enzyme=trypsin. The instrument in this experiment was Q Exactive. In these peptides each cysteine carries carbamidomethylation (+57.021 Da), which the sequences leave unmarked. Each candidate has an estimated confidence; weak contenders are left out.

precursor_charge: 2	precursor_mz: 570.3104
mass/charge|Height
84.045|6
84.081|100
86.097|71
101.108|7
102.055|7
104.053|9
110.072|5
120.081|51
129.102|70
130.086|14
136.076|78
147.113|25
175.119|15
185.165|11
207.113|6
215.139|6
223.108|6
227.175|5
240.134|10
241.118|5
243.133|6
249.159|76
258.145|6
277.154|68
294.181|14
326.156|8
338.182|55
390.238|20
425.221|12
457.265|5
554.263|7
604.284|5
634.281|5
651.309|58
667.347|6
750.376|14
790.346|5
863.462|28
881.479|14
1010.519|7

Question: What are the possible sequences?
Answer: {"YILVPTDYR": "99%"}

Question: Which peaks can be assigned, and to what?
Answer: 136.076 immonium Y; 249.159 a2; 86.097 immonium L/I; 277.154 b2; 651.309 y5; 338.182 y2; 863.462 y7; 390.238 b3; 175.119 y1; 750.376 y6; 326.156 y5 2+; 227.175 int(IL); 634.281 y5-NH3

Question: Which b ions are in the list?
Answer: b2 and b3.

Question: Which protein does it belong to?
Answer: RING-type E3 ubiquitin transferase (mul3, A0A8P4KG36), residues 216 to 224.

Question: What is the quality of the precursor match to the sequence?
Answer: The computed m/z is 570.3084; the error is therefore +3.5 ppm.